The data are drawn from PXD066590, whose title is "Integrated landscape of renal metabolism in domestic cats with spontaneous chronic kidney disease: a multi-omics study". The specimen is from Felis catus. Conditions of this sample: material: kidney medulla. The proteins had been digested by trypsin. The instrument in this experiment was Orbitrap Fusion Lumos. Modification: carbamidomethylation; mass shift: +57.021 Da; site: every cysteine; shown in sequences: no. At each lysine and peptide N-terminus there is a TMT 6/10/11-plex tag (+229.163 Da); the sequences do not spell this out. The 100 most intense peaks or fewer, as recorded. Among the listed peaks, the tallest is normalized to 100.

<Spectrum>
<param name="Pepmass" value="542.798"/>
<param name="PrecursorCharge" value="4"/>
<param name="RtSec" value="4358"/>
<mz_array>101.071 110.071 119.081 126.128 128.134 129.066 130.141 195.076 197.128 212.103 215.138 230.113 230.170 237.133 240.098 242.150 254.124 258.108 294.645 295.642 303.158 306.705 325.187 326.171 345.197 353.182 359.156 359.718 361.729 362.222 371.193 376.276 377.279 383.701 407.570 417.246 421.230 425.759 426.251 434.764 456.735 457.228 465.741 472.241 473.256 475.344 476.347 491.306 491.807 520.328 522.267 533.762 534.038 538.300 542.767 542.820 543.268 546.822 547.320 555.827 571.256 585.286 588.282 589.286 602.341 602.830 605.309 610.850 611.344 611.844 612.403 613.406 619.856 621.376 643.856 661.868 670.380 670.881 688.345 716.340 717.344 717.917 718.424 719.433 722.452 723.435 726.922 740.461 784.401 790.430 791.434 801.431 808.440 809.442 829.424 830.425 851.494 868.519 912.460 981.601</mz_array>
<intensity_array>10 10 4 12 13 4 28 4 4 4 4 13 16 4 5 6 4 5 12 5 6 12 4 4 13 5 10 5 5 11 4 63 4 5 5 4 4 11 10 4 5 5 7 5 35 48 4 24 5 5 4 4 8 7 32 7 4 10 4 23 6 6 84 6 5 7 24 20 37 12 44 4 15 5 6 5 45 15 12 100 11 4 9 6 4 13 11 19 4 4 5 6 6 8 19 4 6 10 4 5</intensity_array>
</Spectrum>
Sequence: DQDQLTQELQQHVK (confident, 99%)
Modified residues: only the fixed ones; Share of listed intensity explained: 79%; From protein: medium-chain acyl-CoA ligase (ACSM1, A0ABI7Z394); Location: 525-538; Species: Felis catus
Labelled peaks: immonium Q at 101.071, immonium H at 110.071, reporter at 126.128, reporter at 128.134, reporter at 130.141, internal LT-H2O at 197.128, internal TQ-H2O at 212.103, internal LT at 215.138, internal TQ at 230.113, whole tag at 230.170, internal HV at 237.133, internal QE-H2O at 240.098, internal QL at 242.150, internal QE at 258.108, y3++ at 306.705, b1 at 345.197, internal QEL-H2O at 353.182, internal TQE at 359.156, y4-NH3++ at 362.222, internal QEL at 371.193, y1 at 376.276, y1 isotope at 377.279, y5-NH3++ at 426.251, y5++ at 434.764, internal LTQE at 472.241, b2 at 473.256, y2 at 475.344, y2 isotope at 476.347, y6++ at 491.306, y6++ isotope at 491.807, precursor-H2O++++ at 538.300, y7-H2O++ at 546.822, y7-H2O++ isotope at 547.320, y7++ at 555.827, b3-NH3 at 571.256, b3 at 588.282, b3 isotope at 589.286, y8-H2O++ at 610.850, y8-NH3++ at 611.344, y8-NH3++ isotope at 611.844, y3 at 612.403, y3 isotope at 613.406, y8++ at 619.856, y9-NH3++ at 661.868, y9++ at 670.380, y9++ isotope at 670.881, a4 at 688.345, b4 at 716.340, b4 isotope at 717.344, y10-H2O++ at 717.917, y4-H2O at 722.452, y4-NH3 at 723.435, y10++ at 726.922, y4 at 740.461, a5 at 801.431, b5 at 829.424, b5 isotope at 830.425, y5-NH3 at 851.494, y5 at 868.519, b6-H2O at 912.460, y6 at 981.601